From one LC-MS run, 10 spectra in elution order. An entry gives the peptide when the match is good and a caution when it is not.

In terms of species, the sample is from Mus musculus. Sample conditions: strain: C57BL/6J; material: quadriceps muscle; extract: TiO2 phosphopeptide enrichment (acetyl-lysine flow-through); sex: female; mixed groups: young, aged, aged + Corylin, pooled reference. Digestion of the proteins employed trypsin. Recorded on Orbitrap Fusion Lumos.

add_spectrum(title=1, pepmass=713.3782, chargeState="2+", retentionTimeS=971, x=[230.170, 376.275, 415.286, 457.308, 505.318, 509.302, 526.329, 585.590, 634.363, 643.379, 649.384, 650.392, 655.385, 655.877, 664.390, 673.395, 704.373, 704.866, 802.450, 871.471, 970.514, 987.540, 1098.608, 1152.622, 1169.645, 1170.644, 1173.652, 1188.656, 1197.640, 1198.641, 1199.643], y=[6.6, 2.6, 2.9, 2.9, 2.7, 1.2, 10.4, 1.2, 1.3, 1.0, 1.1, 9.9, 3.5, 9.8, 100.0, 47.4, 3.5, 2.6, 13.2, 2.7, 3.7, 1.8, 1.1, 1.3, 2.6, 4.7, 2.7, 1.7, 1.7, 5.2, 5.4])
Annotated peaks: whole tag (230.170); y1 (376.275); b2 (457.308); y2 (505.318); b3-H3PO4 (526.329); y3 (634.363); p-H3PO4²⁺ (664.390); p-H2O²⁺ (704.373); p-NH3²⁺ (704.866); y5 (802.450); y6-H3PO4 (871.471)
Sequence: (+229.16)-ARS(+79.97)PAEEK(+229.16), probability 0.99
Modifications: a TMT 6/10/11-plex tag on the N-terminus, phosphorylation on S3 and a TMT 6/10/11-plex tag on K8 | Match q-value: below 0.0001

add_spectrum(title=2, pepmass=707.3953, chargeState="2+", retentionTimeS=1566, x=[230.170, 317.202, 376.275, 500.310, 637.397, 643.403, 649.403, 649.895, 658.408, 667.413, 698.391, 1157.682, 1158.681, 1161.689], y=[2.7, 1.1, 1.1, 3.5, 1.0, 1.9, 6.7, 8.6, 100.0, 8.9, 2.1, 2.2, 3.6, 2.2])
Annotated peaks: whole tag (230.170); b1 (317.202); y1 (376.275); y7-H3PO4²⁺ (500.310); p-H3PO4²⁺ (658.408); p-H2O²⁺ (698.391)
Sequence: (+229.16)-SPS(+79.97)RTSLK(+229.16), probability 0.40 or (+229.16)-SPSRTS(+79.97)LK(+229.16), probability 0.30 or (+229.16)-SPSRT(+79.97)SLK(+229.16), probability 0.20
These differ only in where the modification sits.

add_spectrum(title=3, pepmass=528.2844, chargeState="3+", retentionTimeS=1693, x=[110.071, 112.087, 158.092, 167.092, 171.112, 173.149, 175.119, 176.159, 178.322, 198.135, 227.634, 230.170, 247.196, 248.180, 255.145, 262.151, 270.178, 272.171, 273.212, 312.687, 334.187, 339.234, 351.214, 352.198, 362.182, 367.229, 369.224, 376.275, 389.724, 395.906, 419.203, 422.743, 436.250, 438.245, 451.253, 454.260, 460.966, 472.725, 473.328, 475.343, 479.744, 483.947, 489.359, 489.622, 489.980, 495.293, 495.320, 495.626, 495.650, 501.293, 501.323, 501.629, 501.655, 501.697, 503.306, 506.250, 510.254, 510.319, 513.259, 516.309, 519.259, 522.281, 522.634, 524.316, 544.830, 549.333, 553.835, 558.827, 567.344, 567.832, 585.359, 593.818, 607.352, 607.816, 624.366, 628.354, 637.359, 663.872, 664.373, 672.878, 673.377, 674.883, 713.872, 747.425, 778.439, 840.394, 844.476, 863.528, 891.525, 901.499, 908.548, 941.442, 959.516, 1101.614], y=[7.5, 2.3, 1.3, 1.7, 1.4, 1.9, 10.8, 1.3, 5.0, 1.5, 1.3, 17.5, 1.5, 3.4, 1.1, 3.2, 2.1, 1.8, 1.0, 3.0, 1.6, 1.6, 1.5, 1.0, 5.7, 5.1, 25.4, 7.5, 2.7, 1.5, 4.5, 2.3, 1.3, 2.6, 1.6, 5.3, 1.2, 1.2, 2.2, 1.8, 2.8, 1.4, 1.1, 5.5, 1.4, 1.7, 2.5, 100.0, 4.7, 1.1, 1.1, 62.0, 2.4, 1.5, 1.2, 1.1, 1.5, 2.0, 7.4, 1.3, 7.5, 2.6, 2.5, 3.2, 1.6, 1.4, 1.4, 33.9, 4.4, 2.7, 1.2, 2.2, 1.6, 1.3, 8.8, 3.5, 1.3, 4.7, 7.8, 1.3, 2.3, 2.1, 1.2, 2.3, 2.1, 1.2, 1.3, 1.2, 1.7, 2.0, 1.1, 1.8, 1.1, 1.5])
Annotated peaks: imm(H) (110.071); imm(R-NH3) (112.087); y1-NH3 (158.092); int. LG (171.112); y1 (175.119); b2²⁺ (227.634); whole tag (230.170); y2-NH3 (255.145); y2 (272.171); b4²⁺ (312.687); a1 (339.234); y3-H2O (351.214); y3-NH3 (352.198); b1 (367.229); y3 (369.224); b6²⁺ (389.724); b2-H2O (436.250); y4-H3PO4 (438.245); b2 (454.260); p-H3PO4³⁺ (495.626); y10-H3PO4²⁺ (516.309); p-H2O³⁺ (522.281); b8²⁺ (524.316); b3-H2O (549.333); b9-H3PO4²⁺ (558.827); b3 (567.344); b10-H3PO4²⁺ (607.352); b9²⁺ (607.816); b4 (624.366); b6 (778.439); a7 (863.528); b7 (891.525)
Sequence: (+229.16)-HSLGPGLRS(+79.97)PPR, probability 0.99
Modifications: a TMT 6/10/11-plex tag on the N-terminus and phosphorylation on S9 | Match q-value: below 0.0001

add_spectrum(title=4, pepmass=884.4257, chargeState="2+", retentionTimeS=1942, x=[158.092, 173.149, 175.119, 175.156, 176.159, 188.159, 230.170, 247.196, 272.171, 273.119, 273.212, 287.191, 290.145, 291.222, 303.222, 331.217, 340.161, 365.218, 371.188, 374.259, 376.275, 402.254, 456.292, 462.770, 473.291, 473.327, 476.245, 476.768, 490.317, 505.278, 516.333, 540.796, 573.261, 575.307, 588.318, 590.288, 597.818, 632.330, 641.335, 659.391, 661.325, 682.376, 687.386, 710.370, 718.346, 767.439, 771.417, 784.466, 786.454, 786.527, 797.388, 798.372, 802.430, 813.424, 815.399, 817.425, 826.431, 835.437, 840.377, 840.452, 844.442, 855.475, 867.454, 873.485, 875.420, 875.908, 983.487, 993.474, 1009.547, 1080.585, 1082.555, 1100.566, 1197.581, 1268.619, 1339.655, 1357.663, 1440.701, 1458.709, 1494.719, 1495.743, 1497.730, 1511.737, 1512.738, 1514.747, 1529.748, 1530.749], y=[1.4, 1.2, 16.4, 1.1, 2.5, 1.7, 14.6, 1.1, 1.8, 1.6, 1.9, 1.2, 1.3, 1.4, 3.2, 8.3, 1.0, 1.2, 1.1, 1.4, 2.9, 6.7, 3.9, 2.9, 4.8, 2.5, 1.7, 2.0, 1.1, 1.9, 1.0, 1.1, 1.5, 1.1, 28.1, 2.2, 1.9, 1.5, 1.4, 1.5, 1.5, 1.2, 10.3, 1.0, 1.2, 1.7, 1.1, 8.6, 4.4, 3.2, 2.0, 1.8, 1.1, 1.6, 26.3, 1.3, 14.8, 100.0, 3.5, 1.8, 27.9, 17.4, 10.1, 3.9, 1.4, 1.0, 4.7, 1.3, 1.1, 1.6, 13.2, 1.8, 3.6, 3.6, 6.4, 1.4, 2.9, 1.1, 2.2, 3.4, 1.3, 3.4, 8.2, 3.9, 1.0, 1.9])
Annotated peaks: y1-NH3 (158.092); y1 (175.119); whole tag (230.170); y2-NH3 (273.119); y2 (290.145); a1 (303.222); b1 (331.217); int. PGAN (340.161); a2 (374.259); b2 (402.254); b3 (473.291); y4 (476.245); y5-NH3 (573.261); b4 (588.318); y5 (590.288); a5 (659.391); y6 (661.325); b5 (687.386); y7 (718.346); b6 (786.454); y8-H2O (797.388); y8-NH3 (798.372); y8 (815.399); p-H3PO4²⁺ (835.437); b7-H3PO4 (855.475); p-H2O²⁺ (875.420); p-NH3²⁺ (875.908); y10-H3PO4 (983.487); b9-H3PO4 (1009.547); b10-H3PO4 (1080.585); y11-H3PO4 (1082.555); y12-H3PO4 (1197.581); y13-H3PO4 (1268.619); y14-H3PO4 (1339.655); b14-H3PO4 (1495.743)
Sequence: (+229.16)-TAADVVS(+79.97)PGANSVDR, probability 0.99
Modifications: a TMT 6/10/11-plex tag on the N-terminus and phosphorylation on S7

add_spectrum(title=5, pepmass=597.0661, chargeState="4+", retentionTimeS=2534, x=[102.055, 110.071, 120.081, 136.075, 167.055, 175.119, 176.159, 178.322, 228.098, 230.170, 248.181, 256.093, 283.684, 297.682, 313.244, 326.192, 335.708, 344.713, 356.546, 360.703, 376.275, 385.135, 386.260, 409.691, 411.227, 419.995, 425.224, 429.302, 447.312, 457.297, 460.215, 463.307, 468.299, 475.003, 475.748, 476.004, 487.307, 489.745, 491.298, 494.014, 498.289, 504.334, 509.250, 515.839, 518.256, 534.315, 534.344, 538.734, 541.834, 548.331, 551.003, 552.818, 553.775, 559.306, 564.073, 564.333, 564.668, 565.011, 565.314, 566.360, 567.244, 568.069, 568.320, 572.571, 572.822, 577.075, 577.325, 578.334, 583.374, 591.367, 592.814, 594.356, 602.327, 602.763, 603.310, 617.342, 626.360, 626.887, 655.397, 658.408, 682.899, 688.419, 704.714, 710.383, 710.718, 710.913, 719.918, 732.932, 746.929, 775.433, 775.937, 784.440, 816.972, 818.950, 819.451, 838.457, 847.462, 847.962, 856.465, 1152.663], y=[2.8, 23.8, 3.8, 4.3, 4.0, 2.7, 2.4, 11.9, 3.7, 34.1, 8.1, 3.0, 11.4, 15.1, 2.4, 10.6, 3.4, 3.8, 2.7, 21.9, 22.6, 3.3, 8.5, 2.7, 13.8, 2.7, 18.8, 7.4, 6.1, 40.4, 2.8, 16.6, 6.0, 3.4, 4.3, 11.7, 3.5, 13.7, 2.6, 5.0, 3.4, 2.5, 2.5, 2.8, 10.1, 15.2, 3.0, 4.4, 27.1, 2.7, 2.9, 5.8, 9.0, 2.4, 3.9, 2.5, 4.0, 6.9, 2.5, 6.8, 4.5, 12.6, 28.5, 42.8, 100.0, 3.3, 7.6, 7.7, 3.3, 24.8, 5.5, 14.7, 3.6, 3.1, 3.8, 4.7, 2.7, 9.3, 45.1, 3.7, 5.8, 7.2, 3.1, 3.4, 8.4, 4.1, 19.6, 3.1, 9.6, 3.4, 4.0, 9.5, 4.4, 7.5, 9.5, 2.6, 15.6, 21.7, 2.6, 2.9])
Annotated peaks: imm(E) (102.055); imm(H) (110.071); imm(F) (120.081); whole tag (230.170); b4²⁺ (297.682); b5²⁺ (326.192); b6-H3PO4²⁺ (360.703); y1 (376.275); b2 (386.260); b6²⁺ (409.691); b7-H3PO4²⁺ (425.224); a3 (429.302); b3 (457.297); y2 (463.307); y4²⁺ (468.299); b8-H3PO4²⁺ (489.745); b9-H3PO4²⁺ (518.256); b8²⁺ (538.734); y5²⁺ (541.834); b10-H3PO4²⁺ (553.775); a4 (566.360); b9²⁺ (567.244); p-H3PO4⁴⁺ (572.571); p-H3PO4⁴⁺+i (572.822); y3 (578.334); y6²⁺ (591.367); p-NH3⁴⁺ (592.814); b4 (594.356); b10²⁺ (602.763); b13³⁺ (603.310); y7²⁺ (626.887); y8²⁺ (655.397); y9-H2O²⁺ (710.913); y9²⁺ (719.918); y10-H2O²⁺ (775.433); y10-H2O²⁺+i (775.937); y10²⁺ (784.440); y11-H3PO4²⁺ (818.950); y11-H3PO4²⁺+i (819.451); y12-H3PO4²⁺ (847.462); y12-H3PO4²⁺+i (847.962)
Sequence: (+229.16)-VGAHGS(+79.97)EEGAVFK(+229.16)DSK(+229.16), probability 0.99
Modifications: a TMT 6/10/11-plex tag on the N-terminus, phosphorylation on S6, a TMT 6/10/11-plex tag on K13 and a TMT 6/10/11-plex tag on K16 | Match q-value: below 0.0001

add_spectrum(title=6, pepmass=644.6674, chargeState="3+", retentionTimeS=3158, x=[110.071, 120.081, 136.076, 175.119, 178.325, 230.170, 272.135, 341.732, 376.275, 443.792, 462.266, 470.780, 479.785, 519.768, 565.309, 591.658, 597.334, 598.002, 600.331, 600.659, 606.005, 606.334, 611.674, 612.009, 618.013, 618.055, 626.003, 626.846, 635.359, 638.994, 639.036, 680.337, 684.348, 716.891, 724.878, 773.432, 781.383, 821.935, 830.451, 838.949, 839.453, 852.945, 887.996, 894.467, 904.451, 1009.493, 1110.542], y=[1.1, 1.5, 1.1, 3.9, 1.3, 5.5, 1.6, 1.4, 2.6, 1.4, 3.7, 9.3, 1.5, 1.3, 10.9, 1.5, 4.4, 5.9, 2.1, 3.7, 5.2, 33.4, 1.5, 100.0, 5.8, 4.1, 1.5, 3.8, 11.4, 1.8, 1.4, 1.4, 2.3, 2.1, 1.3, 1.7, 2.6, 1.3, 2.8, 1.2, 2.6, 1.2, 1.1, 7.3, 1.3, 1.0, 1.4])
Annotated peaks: imm(Y) (136.076); y1 (175.119); whole tag (230.170); y2-NH3 (272.135); b6-H3PO4²⁺ (470.780); b6²⁺ (519.768); y4 (565.309); p-H3PO4³⁺ (612.009); b9-H3PO4²⁺ (635.359); p-NH3³⁺ (638.994); y5 (680.337); b9²⁺ (684.348); b10-H3PO4²⁺ (716.891); y12-H3PO4²⁺ (724.878); b11-H3PO4²⁺ (773.432); y6 (781.383); b12-H3PO4²⁺ (830.451); y7 (894.467); y8 (1009.493); y9 (1110.542)
Sequence: (+229.16)-RLS(+79.97)RTDLTDYLNR, probability 0.95
Modifications: a TMT 6/10/11-plex tag on the N-terminus and phosphorylation on S3 | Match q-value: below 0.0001

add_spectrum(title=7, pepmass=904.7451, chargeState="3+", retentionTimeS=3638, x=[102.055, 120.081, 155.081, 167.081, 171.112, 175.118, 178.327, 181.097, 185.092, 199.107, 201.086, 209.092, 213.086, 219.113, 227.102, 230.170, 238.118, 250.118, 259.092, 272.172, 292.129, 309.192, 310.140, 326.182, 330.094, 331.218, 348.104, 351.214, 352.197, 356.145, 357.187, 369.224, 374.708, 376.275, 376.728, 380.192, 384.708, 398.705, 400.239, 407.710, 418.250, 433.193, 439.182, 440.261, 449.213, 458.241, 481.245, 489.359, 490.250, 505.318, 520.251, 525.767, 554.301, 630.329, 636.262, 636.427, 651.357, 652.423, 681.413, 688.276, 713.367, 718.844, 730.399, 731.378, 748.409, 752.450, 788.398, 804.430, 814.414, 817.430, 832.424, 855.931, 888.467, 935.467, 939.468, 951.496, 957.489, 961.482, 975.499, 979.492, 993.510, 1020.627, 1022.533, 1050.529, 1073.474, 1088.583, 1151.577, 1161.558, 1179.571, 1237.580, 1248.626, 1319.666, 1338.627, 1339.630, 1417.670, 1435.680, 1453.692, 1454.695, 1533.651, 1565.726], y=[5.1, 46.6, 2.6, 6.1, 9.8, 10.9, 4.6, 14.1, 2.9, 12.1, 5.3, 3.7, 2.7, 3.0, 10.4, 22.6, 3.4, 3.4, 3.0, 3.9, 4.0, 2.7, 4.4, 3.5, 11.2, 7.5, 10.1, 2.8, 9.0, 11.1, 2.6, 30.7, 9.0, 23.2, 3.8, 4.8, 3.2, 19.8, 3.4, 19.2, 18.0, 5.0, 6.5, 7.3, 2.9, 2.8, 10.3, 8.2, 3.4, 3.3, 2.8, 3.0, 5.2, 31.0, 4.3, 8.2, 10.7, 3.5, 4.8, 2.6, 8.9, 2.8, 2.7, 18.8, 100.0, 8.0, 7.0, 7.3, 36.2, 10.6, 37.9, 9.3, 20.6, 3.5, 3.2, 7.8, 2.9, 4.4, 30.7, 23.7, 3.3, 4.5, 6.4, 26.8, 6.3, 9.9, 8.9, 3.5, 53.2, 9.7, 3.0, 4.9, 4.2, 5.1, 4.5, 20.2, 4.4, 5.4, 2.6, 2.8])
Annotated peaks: imm(E) (102.055); imm(F) (120.081); int. SP-H2O (167.081); int. PT-CO (171.112); y1 (175.118); int. PT-H2O (181.097); int. SP (185.092); int. PT (199.107); int. AE (201.086); int. EP-H2O (209.092); int. PD (213.086); int. FA (219.113); int. EP (227.102); whole tag (230.170); y2 (272.172); y6²⁺ (326.182); int. PTC(+45.99)-H2O (330.094); b1 (331.218); int. PTC(+45.99) (348.104); y3-H2O (351.214); y3-NH3 (352.197); y3 (369.224); y7²⁺ (374.708); int. PPNA (380.192); b2-H2O (400.239); b2 (418.250); y4 (440.261); y5 (554.301); b4 (630.329); y6 (651.357); b5-H2O (713.367); b5 (731.378); y7 (748.409); a6 (804.430); b6-H2O (814.414); y8-H3PO4 (817.430); b6 (832.424); y9-H3PO4 (888.467); a7 (951.496); b7-H2O (961.482); y10-H3PO4 (975.499); b7 (979.492); a8 (1022.533); b8 (1050.529); y10 (1073.474); y11-H3PO4 (1088.583); a9 (1151.577); b9-H2O (1161.558); b9 (1179.571); y12-H3PO4 (1237.580); y13-H3PO4 (1338.627); y13-H3PO4+i (1339.630); y14-H3PO4 (1435.680); y14 (1533.651)
Sequence: (+229.16)-TSPDTTFAEPTC(+45.99)LSAS(+79.97)PPNAPPR, probability 0.99
Modifications: a TMT 6/10/11-plex tag on the N-terminus, methylthio (MMTS) blocking on C12 and phosphorylation on S16 | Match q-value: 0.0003

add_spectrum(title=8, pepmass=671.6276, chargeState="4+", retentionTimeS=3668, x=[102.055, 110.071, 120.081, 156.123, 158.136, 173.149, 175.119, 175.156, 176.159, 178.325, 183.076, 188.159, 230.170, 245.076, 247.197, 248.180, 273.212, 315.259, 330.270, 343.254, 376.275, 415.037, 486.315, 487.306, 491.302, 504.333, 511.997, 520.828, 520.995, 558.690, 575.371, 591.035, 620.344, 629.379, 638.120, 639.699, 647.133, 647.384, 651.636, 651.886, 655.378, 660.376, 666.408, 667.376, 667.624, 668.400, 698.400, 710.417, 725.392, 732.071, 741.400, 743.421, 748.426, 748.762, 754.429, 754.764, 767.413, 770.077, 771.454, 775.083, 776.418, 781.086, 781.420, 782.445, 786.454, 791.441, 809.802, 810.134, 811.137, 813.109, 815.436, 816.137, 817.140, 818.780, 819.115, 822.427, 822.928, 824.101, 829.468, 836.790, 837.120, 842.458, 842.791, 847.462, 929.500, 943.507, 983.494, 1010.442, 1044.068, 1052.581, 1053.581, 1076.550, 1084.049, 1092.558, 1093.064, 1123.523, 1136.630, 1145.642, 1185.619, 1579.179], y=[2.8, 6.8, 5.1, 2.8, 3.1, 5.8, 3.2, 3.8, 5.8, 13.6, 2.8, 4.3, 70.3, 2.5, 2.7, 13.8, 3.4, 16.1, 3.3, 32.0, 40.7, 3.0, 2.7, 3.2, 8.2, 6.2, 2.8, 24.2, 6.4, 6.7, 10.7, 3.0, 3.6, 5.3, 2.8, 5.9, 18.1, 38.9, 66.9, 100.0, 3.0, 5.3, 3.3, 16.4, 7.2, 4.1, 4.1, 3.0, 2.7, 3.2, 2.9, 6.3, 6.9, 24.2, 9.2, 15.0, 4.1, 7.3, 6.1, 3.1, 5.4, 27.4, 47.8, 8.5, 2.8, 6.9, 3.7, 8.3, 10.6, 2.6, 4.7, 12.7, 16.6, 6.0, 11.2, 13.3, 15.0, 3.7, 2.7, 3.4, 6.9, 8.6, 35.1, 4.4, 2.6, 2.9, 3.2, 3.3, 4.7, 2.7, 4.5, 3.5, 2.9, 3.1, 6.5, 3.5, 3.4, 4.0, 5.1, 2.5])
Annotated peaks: imm(E) (102.055); imm(F) (120.081); whole tag (230.170); a1 (315.259); b1 (343.254); y1 (376.275); y2 (491.302); b6²⁺ (520.828); b8³⁺ (520.995); b9³⁺ (558.690); y3 (620.344); b10³⁺ (639.699); p-H3PO4⁴⁺ (647.133); p-H3PO4⁴⁺+i (647.384); p-NH3⁴⁺ (667.376); p-NH3⁴⁺+i (667.624); int. PAGK(+229.16)D (698.400); y4 (767.413); b13³⁺ (770.077); y13³⁺ (781.086); y13³⁺+i (781.420); y8²⁺ (822.427); y8²⁺+i (822.928); y5 (1010.442); y6 (1123.523)
Sequence: (+229.16)-LPAGK(+229.16)DYK(+229.16)IY(+79.97)FEDK(+229.16), probability 0.99
Modifications: a TMT 6/10/11-plex tag on the N-terminus, a TMT 6/10/11-plex tag on K5, a TMT 6/10/11-plex tag on K8, phosphorylation on Y10 and a TMT 6/10/11-plex tag on K14 | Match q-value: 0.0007

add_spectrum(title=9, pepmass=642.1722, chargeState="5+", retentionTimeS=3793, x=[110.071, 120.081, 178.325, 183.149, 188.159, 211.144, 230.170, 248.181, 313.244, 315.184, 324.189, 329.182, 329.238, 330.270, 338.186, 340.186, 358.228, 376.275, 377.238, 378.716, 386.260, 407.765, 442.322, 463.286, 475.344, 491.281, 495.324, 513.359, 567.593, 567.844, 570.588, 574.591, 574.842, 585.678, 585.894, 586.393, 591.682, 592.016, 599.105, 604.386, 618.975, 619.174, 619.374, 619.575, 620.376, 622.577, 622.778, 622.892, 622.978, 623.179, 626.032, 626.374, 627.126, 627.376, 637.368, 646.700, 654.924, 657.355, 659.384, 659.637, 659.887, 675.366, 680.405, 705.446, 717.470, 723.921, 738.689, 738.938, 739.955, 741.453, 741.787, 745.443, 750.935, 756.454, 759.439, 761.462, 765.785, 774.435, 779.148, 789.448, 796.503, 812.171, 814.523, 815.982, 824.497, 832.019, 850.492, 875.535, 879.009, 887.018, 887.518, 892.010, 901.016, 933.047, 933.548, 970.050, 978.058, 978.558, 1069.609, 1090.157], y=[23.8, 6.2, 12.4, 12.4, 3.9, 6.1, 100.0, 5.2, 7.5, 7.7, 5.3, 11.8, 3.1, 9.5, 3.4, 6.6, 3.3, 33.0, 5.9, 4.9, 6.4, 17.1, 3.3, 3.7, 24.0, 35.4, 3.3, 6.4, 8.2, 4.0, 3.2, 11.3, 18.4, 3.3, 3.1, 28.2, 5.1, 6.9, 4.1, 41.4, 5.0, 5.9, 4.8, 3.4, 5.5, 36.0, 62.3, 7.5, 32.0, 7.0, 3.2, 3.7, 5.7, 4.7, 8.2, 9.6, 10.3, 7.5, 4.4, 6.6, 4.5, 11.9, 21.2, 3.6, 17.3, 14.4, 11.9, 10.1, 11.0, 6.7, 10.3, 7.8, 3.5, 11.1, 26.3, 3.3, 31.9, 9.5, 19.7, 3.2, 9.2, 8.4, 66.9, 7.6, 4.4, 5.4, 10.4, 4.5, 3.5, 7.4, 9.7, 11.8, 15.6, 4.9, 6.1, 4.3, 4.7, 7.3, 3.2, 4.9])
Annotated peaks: imm(H) (110.071); imm(F) (120.081); int. PI-CO (183.149); int. PI (211.144); whole tag (230.170); int. PIE (340.186); y1 (376.275); b1 (377.238); y5²⁺ (407.765); a2 (463.286); y2 (475.344); b2 (491.281); int. HK(+229.16) (495.324); y6²⁺ (586.393); y3 (604.386); p-H3PO4⁵⁺ (622.577); p-H3PO4⁵⁺+i (622.778); b7²⁺ (622.892); p-H3PO4⁵⁺+2i (622.978); p-H3PO4⁵⁺+3i (623.179); y7²⁺ (654.924); b4-H2O (657.355); b4 (675.366); b8²⁺ (680.405); y8²⁺ (705.446); y4 (717.470); b9²⁺ (723.921); y9-H3PO4²⁺ (739.955); b10²⁺ (759.439); b5 (774.435); y5 (814.523); b11²⁺ (815.982); y11-H3PO4²⁺ (832.019); b12-H3PO4²⁺ (850.492); y12-H3PO4²⁺ (875.535); b6 (887.518); b13-H3PO4²⁺ (901.016); y13-H3PO4²⁺ (933.047); y13-H3PO4²⁺+i (933.548); p³⁺ (1069.609)
Sequence: (+229.16)-FNPSVLK(+229.16)DSALS(+79.97)THK(+229.16)PIEVK(+229.16), probability 0.95
Modifications: a TMT 6/10/11-plex tag on the N-terminus, a TMT 6/10/11-plex tag on K7, phosphorylation on S12, a TMT 6/10/11-plex tag on K15 and a TMT 6/10/11-plex tag on K20

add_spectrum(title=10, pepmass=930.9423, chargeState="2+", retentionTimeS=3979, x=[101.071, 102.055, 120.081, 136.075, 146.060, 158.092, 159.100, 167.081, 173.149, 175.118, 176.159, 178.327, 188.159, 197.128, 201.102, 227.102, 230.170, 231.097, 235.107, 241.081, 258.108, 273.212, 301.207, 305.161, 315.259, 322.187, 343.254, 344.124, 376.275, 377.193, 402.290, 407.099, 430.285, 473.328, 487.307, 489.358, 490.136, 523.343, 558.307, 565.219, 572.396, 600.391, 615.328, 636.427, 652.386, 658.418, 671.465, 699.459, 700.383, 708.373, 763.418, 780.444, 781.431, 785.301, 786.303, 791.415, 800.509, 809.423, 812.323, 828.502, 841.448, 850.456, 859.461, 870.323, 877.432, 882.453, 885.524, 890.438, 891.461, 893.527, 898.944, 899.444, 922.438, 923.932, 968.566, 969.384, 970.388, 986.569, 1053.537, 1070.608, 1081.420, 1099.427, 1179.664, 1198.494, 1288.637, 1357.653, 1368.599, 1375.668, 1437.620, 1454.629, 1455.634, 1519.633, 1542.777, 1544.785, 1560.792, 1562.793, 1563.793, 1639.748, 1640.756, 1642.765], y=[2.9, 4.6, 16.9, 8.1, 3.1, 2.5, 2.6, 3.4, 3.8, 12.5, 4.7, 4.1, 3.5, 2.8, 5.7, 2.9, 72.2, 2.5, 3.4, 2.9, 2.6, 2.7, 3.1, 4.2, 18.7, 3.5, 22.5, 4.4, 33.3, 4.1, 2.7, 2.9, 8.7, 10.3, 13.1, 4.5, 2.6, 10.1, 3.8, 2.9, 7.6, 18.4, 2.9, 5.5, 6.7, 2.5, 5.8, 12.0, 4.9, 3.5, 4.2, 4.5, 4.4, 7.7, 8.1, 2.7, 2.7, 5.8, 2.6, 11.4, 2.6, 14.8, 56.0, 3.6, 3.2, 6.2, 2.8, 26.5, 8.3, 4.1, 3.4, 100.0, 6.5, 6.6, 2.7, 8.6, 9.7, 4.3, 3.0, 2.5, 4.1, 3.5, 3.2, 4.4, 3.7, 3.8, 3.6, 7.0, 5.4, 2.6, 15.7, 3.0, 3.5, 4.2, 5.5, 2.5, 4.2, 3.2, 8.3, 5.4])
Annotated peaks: imm(E) (102.055); imm(F) (120.081); imm(Y) (136.075); y1-NH3 (158.092); y1 (175.118); whole tag (230.170); y2-NH3 (305.161); a1 (315.259); y2 (322.187); b1 (343.254); a2 (402.290); b2 (430.285); b3 (487.307); y3 (565.219); a4 (572.396); b4 (600.391); a5 (671.465); b5 (699.459); a6 (800.509); b6 (828.502); b7 (885.524); p-CH4SO²⁺ (898.944); b8-H2O (968.566); y7-CH4SO (969.384); y7-CH4SO+i (970.388); b8 (986.569); y12-CH4SO (1454.629)
Sequence: (+229.16)-ISGLVEGTM(+15.99)YY(+79.97)FR, probability 0.75 or (+229.16)-ISGLVEGTM(+15.99)Y(+79.97)YFR, probability 0.20
These differ only in where the modification sits.